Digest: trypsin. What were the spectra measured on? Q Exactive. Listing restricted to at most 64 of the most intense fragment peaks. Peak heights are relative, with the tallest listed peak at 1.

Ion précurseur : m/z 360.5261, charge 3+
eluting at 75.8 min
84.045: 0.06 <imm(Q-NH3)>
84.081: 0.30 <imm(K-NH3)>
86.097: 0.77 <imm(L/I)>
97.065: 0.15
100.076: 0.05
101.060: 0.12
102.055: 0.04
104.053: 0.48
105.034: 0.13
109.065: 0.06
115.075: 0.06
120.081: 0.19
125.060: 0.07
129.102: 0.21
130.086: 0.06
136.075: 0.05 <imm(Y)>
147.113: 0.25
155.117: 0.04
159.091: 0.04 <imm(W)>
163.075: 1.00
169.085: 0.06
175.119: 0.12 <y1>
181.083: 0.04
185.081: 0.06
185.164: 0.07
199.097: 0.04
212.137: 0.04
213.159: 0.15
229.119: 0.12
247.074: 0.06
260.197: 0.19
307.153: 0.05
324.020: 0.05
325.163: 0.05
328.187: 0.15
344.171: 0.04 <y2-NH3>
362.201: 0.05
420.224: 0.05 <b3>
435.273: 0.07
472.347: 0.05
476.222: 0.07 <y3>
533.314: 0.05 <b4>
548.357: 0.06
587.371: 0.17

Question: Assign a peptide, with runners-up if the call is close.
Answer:
  KYQLADWR	high, 90%

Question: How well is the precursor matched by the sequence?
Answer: From the calculated m/z, 360.5259, an error of +0.5 ppm follows.

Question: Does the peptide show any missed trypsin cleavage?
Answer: Cleavage was missed after K1, for a total of 1.

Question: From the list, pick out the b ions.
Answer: b3 and b4.

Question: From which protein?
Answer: Exosome complex exonuclease RRP6 (RRP6, Q12149), residues 343 to 350.